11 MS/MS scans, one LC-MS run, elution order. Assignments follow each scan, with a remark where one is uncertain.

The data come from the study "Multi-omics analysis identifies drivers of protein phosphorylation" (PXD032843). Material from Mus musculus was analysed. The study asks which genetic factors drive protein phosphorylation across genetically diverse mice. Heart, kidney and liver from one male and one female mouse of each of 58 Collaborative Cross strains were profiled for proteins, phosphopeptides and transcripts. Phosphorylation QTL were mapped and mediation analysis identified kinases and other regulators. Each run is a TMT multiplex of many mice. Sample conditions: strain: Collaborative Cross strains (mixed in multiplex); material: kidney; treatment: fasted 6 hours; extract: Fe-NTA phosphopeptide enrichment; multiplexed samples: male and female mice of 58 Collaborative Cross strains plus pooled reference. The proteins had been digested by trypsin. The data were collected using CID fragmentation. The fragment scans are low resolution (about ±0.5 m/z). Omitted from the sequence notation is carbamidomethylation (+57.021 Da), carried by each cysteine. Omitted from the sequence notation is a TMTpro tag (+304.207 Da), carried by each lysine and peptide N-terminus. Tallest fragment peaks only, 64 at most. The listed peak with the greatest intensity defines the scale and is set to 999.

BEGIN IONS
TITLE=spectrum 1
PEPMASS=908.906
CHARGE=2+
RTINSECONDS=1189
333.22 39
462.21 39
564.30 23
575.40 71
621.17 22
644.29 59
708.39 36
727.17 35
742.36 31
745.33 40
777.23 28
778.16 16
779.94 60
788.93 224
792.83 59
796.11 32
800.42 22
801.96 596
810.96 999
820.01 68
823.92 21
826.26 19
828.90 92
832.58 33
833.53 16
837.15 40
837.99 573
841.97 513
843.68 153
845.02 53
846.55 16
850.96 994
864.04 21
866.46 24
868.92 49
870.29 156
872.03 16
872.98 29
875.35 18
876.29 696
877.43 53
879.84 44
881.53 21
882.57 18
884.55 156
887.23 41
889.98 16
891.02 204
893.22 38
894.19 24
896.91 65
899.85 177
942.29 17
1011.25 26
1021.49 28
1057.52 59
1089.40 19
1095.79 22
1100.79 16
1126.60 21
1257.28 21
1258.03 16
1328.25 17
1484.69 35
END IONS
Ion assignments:
333.22,y3 +GTR
462.21,y4 +E
575.40,y5 +L
742.36,y6 +S[Phospho]
843.68,y7 +T
564.30,b3 +TAS
621.17,b4 +G
708.39,b5 +S
875.35,b6 +S[Phospho]
1484.69,b11
644.29,y6-H3PO4
745.33,y7-H3PO4
777.23,b6-H3PO4
876.29,b7-H3PO4
1057.52,b8-H2O
899.85,prec-H2O²⁺
778.16,b6-H3PO4 13C
877.43,b7-H3PO4 13C
Proposed sequence: TASGSS[Phospho]VTS[Phospho]LEGTR
Reliability: 75%
Alternatives: TASGSS[Phospho]VT[Phospho]SLEGTR (15%)

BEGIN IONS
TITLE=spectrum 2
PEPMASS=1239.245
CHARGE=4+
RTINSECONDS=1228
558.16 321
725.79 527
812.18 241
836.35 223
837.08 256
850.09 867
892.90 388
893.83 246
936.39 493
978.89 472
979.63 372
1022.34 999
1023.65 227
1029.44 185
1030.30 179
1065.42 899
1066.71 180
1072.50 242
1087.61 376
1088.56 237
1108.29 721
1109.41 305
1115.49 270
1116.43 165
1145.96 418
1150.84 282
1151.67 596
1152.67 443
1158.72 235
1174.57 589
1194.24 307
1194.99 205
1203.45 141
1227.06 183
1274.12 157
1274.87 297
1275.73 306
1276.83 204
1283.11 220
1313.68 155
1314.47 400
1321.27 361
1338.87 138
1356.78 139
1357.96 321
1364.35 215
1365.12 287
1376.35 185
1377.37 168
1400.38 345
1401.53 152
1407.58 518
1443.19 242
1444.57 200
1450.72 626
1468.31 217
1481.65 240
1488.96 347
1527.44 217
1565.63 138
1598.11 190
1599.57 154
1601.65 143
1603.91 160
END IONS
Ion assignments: no assignments
Proposed sequence: unknown

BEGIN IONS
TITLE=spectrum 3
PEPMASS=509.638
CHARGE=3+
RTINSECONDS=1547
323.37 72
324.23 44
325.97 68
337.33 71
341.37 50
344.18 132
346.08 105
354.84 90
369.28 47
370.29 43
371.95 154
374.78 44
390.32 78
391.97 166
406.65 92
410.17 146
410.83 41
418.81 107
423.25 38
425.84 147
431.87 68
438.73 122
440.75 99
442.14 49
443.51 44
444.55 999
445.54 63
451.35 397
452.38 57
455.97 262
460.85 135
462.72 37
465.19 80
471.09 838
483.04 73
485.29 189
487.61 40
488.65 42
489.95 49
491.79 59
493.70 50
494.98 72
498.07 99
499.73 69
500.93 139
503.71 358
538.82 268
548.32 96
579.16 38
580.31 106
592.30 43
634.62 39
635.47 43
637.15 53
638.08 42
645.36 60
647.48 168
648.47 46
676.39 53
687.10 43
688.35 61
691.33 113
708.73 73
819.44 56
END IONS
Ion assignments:
451.35,y1 +K
580.31,y2 +E
354.84,y3²⁺ +Q
418.81,y4²⁺ +Q
592.30,b3 +SIS
691.33,b4 +V
346.08,b4²⁺
819.44,b5 +Q
538.82,b7²⁺ +QE
503.71,prec-H2O³⁺
452.38,y1 13C
Proposed sequence: SISVQQEK
Reliability: 80%

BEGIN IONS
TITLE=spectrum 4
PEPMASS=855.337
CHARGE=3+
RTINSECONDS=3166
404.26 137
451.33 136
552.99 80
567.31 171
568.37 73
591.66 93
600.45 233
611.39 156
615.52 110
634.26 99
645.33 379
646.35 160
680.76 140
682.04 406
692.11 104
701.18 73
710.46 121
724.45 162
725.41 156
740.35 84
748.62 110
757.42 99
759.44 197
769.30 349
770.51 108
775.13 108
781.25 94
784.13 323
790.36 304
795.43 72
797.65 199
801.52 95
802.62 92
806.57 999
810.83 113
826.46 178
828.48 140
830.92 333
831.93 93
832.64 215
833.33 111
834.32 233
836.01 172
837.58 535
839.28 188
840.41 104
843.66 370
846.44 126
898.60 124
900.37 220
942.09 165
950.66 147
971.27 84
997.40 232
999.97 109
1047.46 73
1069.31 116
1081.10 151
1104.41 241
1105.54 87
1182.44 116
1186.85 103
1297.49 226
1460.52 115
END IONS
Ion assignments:
404.26,y4
567.31,y5 +Y
769.30,y7 +SD
900.37,y8 +M
1047.46,y9 +M[Oxidation]
1104.41,y10 +G
552.99,y10²⁺
634.26,y11²⁺ +Y
748.62,y13²⁺ +LD
839.28,b4
1069.31,b6 +DD
1182.44,b7 +L
1297.49,b8 +D
1460.52,b9 +Y
759.44,b10²⁺ +G
898.60,b12²⁺ +M[Oxidation]M
942.09,b13²⁺ +S
1081.10,b15²⁺ +DY
682.04,b9-H3PO4²⁺
710.46,b10-H3PO4²⁺
784.13,b11-H3PO4²⁺
568.37,y5 13C
840.41,b4 13C
1105.54,y10 13C
Proposed sequence: S[Phospho]M[Oxidation]GYDDLDYGM[Oxidation]MSDYGTAR
Reliability: 80%
Alternatives: SM[Oxidation]GY[Phospho]DDLDYGM[Oxidation]MSDYGTAR (15%)

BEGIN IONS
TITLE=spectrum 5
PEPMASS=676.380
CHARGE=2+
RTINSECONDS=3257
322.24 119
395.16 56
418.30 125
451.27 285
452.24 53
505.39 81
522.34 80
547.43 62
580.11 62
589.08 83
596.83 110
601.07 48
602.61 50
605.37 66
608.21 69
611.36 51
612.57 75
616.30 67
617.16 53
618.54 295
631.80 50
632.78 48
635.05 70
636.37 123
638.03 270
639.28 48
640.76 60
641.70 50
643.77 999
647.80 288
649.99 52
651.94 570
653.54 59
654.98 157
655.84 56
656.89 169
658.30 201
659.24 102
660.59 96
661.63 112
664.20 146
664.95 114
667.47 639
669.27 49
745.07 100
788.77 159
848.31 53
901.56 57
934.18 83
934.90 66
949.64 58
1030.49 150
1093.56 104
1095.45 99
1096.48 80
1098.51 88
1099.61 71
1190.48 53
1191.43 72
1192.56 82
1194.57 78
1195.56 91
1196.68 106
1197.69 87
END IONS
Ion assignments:
322.24,y2 +FR
451.27,y3 +E
418.30,b1 +L
505.39,b2 +S
901.56,b6
1030.49,b7 +E
667.47,prec-H2O²⁺
452.24,y3 13C
Proposed sequence: LSPVAEEFR
Reliability: 65%

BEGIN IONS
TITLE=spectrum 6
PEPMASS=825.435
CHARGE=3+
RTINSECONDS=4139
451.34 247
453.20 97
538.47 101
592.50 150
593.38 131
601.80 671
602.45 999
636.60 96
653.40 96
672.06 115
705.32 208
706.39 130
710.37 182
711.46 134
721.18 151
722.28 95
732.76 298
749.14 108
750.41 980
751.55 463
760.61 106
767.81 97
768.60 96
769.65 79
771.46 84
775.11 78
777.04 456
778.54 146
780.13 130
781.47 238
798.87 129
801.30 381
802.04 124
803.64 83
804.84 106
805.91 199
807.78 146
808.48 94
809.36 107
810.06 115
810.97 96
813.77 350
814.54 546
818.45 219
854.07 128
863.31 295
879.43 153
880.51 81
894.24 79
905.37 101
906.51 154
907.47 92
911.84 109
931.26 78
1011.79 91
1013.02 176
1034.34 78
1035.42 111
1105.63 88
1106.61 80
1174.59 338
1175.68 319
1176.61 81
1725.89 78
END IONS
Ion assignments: no assignments
Proposed sequence: unidentified

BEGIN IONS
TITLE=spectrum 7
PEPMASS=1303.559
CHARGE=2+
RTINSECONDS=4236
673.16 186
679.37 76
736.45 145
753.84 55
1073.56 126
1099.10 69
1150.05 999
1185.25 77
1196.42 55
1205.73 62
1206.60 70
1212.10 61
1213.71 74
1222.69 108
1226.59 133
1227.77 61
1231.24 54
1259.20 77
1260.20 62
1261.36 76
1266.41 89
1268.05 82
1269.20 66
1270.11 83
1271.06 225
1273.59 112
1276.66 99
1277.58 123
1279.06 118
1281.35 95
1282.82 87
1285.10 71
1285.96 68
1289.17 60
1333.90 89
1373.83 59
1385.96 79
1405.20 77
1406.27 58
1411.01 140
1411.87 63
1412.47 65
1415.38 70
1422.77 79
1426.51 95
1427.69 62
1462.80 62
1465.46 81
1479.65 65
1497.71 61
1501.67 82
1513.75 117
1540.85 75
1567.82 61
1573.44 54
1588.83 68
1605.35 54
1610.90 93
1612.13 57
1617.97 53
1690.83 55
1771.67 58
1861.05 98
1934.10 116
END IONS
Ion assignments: no assignments
Proposed sequence: no peptide assigned

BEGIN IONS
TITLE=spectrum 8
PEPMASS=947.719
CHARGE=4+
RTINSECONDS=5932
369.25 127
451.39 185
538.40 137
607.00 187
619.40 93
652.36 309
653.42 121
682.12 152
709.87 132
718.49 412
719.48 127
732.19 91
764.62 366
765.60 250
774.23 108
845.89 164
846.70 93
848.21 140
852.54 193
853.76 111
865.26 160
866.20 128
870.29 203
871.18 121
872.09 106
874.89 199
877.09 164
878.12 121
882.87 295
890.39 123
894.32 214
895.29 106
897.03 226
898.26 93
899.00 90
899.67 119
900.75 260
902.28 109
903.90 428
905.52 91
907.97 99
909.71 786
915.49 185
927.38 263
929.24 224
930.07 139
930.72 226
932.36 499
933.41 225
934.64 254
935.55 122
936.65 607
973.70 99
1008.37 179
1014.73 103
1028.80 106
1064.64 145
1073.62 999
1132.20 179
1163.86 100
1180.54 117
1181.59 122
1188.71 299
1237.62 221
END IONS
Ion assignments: no assignments
Proposed sequence: none found

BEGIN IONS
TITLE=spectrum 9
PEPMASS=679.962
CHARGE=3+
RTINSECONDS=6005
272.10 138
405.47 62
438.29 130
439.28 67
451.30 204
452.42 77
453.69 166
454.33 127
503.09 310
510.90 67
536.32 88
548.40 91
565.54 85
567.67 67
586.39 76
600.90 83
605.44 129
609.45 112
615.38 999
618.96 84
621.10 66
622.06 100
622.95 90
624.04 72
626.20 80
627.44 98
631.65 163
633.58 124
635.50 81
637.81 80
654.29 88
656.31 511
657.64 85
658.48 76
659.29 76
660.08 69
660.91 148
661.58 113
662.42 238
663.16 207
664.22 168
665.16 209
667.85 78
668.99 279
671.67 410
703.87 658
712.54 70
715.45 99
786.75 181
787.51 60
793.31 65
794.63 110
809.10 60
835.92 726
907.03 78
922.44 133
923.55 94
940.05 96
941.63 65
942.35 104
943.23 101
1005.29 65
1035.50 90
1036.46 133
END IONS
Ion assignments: no assignments
Proposed sequence: unassigned

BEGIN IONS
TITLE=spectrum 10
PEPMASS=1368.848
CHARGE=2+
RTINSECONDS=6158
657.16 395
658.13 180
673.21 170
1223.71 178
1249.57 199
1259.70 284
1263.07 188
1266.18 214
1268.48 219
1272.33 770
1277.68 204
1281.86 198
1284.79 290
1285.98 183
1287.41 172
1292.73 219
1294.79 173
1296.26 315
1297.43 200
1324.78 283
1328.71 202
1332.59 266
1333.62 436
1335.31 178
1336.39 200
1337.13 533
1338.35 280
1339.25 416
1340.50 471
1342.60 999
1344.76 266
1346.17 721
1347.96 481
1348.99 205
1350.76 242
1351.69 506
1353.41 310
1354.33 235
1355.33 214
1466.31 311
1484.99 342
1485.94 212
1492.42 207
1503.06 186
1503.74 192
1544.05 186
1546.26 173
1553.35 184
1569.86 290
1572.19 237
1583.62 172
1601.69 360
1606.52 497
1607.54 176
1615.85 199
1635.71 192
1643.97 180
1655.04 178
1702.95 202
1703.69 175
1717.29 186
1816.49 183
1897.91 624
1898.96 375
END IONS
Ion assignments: no assignments
Proposed sequence: unassigned

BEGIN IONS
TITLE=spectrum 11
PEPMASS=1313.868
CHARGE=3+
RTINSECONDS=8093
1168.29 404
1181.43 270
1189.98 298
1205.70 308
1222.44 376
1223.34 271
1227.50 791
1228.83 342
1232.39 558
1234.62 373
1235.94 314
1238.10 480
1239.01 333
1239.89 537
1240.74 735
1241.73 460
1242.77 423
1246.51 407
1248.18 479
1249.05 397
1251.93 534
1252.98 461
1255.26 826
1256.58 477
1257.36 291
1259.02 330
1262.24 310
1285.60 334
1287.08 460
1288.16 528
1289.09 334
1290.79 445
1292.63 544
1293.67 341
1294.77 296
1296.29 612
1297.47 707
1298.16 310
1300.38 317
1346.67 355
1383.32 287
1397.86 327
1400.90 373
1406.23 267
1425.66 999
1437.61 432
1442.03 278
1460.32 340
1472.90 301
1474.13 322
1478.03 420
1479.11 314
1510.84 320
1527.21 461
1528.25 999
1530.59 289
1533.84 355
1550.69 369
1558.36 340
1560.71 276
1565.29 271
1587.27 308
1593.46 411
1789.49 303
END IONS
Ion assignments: no assignments
Proposed sequence: unidentified